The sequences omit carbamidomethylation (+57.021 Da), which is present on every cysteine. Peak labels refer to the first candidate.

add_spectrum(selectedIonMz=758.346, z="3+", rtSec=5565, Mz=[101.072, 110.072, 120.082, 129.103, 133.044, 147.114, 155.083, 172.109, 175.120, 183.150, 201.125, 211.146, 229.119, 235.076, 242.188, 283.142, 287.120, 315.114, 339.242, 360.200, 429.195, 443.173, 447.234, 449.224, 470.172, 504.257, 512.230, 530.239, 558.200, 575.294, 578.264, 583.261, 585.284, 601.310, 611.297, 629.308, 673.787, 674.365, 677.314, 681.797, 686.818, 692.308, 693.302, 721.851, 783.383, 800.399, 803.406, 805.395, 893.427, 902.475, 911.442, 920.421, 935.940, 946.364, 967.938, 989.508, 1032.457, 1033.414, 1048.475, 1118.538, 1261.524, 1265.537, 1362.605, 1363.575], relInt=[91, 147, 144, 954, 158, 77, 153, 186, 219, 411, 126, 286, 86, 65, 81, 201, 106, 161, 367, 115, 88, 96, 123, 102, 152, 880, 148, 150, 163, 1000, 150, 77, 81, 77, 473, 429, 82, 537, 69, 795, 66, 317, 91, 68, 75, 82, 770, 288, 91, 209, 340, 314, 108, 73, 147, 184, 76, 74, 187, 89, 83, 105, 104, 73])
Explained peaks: {"imm(Q)": 101.072, "imm(H)": 110.072, "imm(F)": 120.082, "imm(C(cam))": 133.044, "y1": 175.120, "internal PGQ": 283.142, "internal PGC": 315.114, "b4": 429.195, "internal QPGC": 443.173, "b5-H2O": 512.230, "b5": 530.239, "internal PGCQD": 558.200, "a6": 601.310, "b6-H2O": 611.297, "b6": 629.308, "b13^2+": 677.314, "y11^2+": 681.797, "y5": 692.308, "b8": 783.383, "y6": 805.395, "b9-H2O": 893.427, "b9": 911.442, "y7": 920.421, "y8": 1048.475, "y10": 1265.537}
Plausible peptides:
- SGFHTVPGQPGCQDIN[Deamidated]ECLR | 0.99
Modified residues: deamidation on N16
Elemental formula: C94H145N29O33S2
Monoisotopic mass: 2272.0001 Da
Share of listed intensity explained: 39%
Bonds covered: 11 of 19
Stretches of unproven order: S1-H4, P7-G8, G11-C12, N16-L19

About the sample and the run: Sample source (organism): Homo sapiens. Conditions of this sample: method: Q Exactive, LC-MS/MS. The protease used was trypsin. Fragmentation by HCD.